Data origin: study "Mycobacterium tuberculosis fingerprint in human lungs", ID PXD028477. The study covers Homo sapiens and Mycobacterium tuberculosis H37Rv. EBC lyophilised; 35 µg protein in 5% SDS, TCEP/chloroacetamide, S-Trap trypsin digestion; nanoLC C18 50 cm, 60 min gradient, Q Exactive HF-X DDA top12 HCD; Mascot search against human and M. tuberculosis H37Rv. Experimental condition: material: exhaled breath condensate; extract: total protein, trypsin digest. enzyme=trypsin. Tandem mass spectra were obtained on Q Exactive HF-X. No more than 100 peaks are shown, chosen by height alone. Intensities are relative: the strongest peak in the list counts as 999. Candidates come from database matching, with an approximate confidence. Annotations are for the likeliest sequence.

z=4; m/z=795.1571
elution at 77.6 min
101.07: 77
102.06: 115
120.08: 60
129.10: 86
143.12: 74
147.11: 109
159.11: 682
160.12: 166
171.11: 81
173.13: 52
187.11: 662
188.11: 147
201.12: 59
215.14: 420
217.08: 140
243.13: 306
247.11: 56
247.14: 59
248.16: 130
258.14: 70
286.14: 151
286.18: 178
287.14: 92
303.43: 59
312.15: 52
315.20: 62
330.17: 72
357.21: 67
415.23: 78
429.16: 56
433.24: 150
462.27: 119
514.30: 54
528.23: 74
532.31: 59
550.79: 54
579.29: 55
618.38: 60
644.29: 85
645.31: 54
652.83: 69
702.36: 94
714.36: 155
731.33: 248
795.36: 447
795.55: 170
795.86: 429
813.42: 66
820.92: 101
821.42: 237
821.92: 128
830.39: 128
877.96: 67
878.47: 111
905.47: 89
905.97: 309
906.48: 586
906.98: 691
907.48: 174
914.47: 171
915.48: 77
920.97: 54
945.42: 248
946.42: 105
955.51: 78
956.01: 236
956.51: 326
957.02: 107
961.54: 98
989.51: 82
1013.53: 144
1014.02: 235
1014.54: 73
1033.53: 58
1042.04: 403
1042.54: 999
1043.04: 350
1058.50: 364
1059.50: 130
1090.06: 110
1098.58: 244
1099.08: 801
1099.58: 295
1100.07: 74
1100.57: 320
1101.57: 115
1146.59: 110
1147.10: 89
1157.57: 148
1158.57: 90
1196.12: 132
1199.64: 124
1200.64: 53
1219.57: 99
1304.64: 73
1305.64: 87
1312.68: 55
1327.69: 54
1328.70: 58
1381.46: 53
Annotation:
147.11  y1 +K
315.20  y3 +PA
462.27  y4 +F
714.36  y6 +HD
813.42  y7 +V
914.47  y8 +T
1013.53  y9 +V
1100.57  y10 +S
550.79  y10 2+
1199.64  y11 +V
1327.69  y12 +Q
920.97  y18 2+
989.51  y19 2+ +H
243.13  b2 +LE
330.17  b3 +S
129.10  y1-H2O
201.12  y2-NH3
312.15  b3-H2O
215.14  a2
101.07  Imm-Q
102.06  Imm-E
120.08  Imm-F
915.48  y8 M+1
1014.54  y9 M+1
1101.57  y10 M+1
1200.64  y11 M+1
1328.70  y12 M+1
Leading candidate: LESEETVVLEAHGGQGTIQVSVTVHDFPAK
Confidence: 0.99
Alternatives: none
Chemical formula: C139H221N37O48
Calculated mass: 3176.5990 Da
Mass error: +0.1 ppm
Bonds covered: 14 of 29
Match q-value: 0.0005
Protein: Complement C3 (C3, Q2UVX4)
Location: 36-65
Protein's organism: Bos taurus
Stretches of unproven order: L1-E2, E4-A11, G13-I18, H25-D26, P28-A29
Further peaks fit a co-eluting peptide: SVVFVIDVSGSMHGR [z=2] - b2 187.11, b3 286.18, b4 433.24, b5 532.31, y6 644.29, y7 731.33, y8 830.39, y9 945.42, y10 1058.50, y11 1157.57, y12 1304.64